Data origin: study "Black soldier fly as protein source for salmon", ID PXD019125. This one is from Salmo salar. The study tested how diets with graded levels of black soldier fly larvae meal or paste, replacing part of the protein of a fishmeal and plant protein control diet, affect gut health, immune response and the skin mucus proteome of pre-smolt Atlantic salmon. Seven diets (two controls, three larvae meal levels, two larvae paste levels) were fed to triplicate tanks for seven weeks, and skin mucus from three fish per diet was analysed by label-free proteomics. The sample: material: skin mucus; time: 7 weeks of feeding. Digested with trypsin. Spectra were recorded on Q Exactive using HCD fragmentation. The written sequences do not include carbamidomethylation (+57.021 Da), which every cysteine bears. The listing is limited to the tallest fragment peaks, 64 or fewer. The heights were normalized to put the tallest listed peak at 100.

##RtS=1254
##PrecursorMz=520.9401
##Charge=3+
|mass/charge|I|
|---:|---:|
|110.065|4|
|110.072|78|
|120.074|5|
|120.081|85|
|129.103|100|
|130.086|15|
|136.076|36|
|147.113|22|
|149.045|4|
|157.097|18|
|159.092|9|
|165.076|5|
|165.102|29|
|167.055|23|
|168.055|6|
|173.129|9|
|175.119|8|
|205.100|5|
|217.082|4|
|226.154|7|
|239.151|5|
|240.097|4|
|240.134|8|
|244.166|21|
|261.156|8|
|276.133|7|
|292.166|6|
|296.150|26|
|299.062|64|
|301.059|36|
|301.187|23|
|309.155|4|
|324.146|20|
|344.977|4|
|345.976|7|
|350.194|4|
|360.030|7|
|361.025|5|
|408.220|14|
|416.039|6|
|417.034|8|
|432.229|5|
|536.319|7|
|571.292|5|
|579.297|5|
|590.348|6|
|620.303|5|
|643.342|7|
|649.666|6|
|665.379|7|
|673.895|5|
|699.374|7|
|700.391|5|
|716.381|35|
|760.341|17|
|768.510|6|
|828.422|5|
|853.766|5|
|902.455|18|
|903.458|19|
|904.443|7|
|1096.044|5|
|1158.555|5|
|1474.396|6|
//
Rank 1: FQKSELEYKFNK, firm, 99%
PTMs: none
Chemical formula: C73H109N17O21
Calculated monoisotopic mass: 1559.7984 Da
Mass error: +0.0 ppm
Share of listed intensity explained: 33%
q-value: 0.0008
Observed mass: 1559.798 Da
Annotated peaks: 120.081 F immonium, 129.103 y1-H2O, 130.086 y1-NH3, 136.076 Y immonium, 147.113 y1, 261.156 y2, 276.133 b2, 350.194 y5^2, 408.220 y3, 536.319 y4, 579.297 y9^2, 620.303 b5, 643.342 y10^2, 828.422 y6